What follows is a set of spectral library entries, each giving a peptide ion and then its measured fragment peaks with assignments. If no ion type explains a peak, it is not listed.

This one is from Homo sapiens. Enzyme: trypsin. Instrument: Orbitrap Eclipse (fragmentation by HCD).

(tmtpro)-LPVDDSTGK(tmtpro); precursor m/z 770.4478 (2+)
```text
418.298/999 = b1+
390.303/631 = a1+
305.214/600 = tag ion
1122.594/523 = y8+
696.420/248 = y4+
508.341/234 = y2+
811.446/162 = y5+
451.319/146 = y1+
926.473/144 = y6+
609.388/107 = y3+
729.445/101 = b4+
844.472/94 = b5+
427.182/90 = PVDD internal
169.133/76 = PV-CO internal
312.155/52 = PVD internal
614.418/52 = b3+
197.128/46 = PV internal
1104.583/39 = y8-H2O+
515.350/31 = b2+
931.505/30 = b6+
1025.540/30 = y7+
586.424/29 = a3+
514.214/21 = PVDDS internal
```
Match confidence: 99%

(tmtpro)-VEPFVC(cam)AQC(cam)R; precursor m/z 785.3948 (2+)
```text
1037.465/999 = y8+
533.326/393 = b2+
305.214/369 = tag ion
175.119/318 = y1+
404.283/316 = b1+
376.288/233 = a1+
1166.507/209 = y9+
777.445/170 = b4+
318.123/162 = y2-NH3+
120.081/149 = Imm-F
344.197/142 = PFV internal
876.515/142 = b5+
534.245/136 = y4+
504.228/129 = PFVC(cam) internal
694.274/113 = y5+
360.134/108 = C(cam)AQ internal
1020.438/106 = y8-NH3+
335.150/102 = y2+
630.378/72 = b3+
677.249/69 = y5-NH3+
158.092/67 = y1-NH3+
```
Match confidence: 99%

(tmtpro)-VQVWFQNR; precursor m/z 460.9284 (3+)
```text
159.092/999 = Imm-W
532.341/995 = b2+
404.282/991 = b1+
564.288/781 = y4+
750.367/477 = y5+
305.214/396 = tag ion
376.288/315 = a1+
120.081/291 = Imm-F
417.220/255 = y3+
175.119/222 = y1+
631.409/219 = b3+
272.135/145 = y2-NH3+
400.194/140 = y3-NH3+
289.162/111 = y2+
603.415/101 = a3+
547.262/97 = y4-NH3+
504.346/94 = a2+
849.435/90 = y6+
158.092/87 = y1-NH3+
276.134/79 = FQ internal
306.160/53 = WF-CO internal
733.341/46 = y5-NH3+
367.174/38 = y5-NH3++
334.155/37 = WF internal
```
Match confidence: 99%

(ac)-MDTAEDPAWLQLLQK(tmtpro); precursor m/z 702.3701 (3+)
```text
451.320/999 = y1+
579.379/865 = y2+
372.122/812 = b3-H2O+
692.462/720 = y3+
159.092/563 = Imm-W
199.071/521 = DT-H2O internal
174.058/516 = b1+
355.176/429 = PAW internal
189.087/412 = DT-CO internal
289.085/405 = b2+
805.546/365 = y4+
443.159/358 = b4-H2O+
146.063/356 = a1+
562.352/324 = y2-NH3+
242.150/276 = LQ internal
284.124/233 = DPA internal
390.133/216 = b3+
933.604/184 = y5+
468.260/171 = PAWL internal
305.214/166 = tag ion
1046.688/156 = y6+
169.097/154 = PA internal
596.319/147 = PAWLQ internal
561.368/130 = y2-H2O+
428.229/120 = WLQ internal
470.203/114 = DPAW internal
272.176/113 = WL-CO internal
362.138/106 = a3+
916.578/101 = y5-NH3+
217.082/100 = DT internal
355.234/96 = LQL internal
413.167/94 = AEDP internal
258.124/93 = AW internal
687.229/81 = b6-H2O+
461.170/80 = b4+
141.102/77 = PA-CO internal
855.319/76 = b8-H2O+
281.679/74 = y2-NH3++
709.402/71 = PAWLQL internal
201.087/71 = AE internal
300.171/71 = WL internal
173.092/71 = TA internal
417.161/69 = DTAE internal
316.114/67 = AED internal
145.097/66 = TA-CO internal
572.202/64 = b5-H2O+
```
Match confidence: 99%